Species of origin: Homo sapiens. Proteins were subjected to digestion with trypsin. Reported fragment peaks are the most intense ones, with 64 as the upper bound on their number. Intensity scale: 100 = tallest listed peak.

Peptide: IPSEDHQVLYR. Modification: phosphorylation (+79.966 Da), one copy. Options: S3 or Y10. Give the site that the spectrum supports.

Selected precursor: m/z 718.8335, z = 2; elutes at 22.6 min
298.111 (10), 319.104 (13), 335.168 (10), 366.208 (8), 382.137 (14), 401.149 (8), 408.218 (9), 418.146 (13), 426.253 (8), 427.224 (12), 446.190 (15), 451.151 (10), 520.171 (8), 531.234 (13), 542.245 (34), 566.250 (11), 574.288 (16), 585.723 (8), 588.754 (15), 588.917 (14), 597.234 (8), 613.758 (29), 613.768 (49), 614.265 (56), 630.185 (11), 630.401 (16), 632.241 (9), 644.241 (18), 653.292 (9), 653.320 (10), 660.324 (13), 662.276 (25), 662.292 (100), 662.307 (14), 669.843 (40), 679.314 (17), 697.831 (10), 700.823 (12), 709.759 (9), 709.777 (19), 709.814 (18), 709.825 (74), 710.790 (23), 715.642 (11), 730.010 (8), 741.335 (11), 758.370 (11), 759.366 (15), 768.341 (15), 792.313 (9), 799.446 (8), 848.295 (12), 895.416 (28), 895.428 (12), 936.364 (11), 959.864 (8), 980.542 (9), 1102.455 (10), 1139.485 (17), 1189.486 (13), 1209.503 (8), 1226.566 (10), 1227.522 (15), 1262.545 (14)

The site is Y10, that is, IPSEDHQVLY(+79.97)R. When tested against b5 at 542.245, b6 at 679.314 and y6 at 895.416, the placement at Y10 holds and the placement at S3 does not.

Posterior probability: 99%
Ion assignments: internal-EDH 382.137; y2 418.146; b4 427.224; y3 531.234; b5 542.245; y9 2+ 613.768; y9 2+ iso1 614.265; y10-H2O 2+ 653.292; y10 2+ 662.292; p-H3PO4 2+ 669.843; b6 679.314; p-H2O 2+ 709.825; y5-NH3 741.335; y5 758.370; y6 895.416; y8 1139.485; y9-NH3 1209.503; b10 1262.545